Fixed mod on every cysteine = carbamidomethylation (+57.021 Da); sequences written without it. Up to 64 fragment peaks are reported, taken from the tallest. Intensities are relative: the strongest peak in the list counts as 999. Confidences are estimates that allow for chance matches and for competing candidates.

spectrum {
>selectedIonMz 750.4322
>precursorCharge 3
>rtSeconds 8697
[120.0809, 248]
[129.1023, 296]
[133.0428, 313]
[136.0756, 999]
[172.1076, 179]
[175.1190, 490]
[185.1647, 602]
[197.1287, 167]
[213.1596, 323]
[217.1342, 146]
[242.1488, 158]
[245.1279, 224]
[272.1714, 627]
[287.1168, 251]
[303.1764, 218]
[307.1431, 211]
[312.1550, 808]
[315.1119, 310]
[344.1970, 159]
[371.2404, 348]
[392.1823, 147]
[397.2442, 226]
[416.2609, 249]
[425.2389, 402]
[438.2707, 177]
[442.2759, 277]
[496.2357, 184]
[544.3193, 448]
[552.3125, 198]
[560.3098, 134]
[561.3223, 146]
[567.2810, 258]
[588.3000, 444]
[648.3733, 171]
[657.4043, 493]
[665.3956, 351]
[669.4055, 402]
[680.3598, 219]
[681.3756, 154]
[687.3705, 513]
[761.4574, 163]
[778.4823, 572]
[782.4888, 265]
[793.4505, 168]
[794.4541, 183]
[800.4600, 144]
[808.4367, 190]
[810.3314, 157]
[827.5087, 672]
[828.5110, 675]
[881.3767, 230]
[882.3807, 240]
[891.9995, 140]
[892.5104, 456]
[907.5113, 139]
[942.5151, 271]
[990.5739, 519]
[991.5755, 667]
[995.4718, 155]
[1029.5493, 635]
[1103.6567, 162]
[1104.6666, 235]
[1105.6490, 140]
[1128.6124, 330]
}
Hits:
  NPGAVLLLPFVVSCINLAVPR [99%]
Monoisotopic mass: 2248.2766 Da
Cleavages seen: 12 of 20
Organism: Mus musculus
Measured neutral mass: 2248.275 Da
Peak labels:
mz,ion
175.1190,y1
272.1714,y2
371.2404,y3
442.2759,y4
669.4055,y6
782.4888,y7
942.5151,y8
1029.5493,y9
1128.6124,y10
552.3125,b6
665.3956,b7
778.4823,b8
648.3733,b7-NH3
761.4574,b8-NH3
1103.6567,b11-H2O
344.1970,internal-PFV
438.2707,internal-PGAVL
120.0809,immonium F
133.0428,immonium C(cam)
Probably mixed in: IVPVDIYVPGCPPTAEALLYGILQLQR (4+), giving b2 213.1596, y2 303.1764, y3 416.2609, y4 544.3193, y5 657.4043, y7 827.5087, y8 990.5739

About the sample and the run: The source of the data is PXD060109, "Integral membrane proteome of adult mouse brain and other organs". Sample source (organism): Mus musculus. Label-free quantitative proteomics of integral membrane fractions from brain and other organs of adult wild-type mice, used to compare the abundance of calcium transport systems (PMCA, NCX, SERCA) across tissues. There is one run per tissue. Sample details: genotype: wild type; material: intestine; extract: integral membrane fraction (carbonate-extracted); time: adult. The sample was digested using trypsin.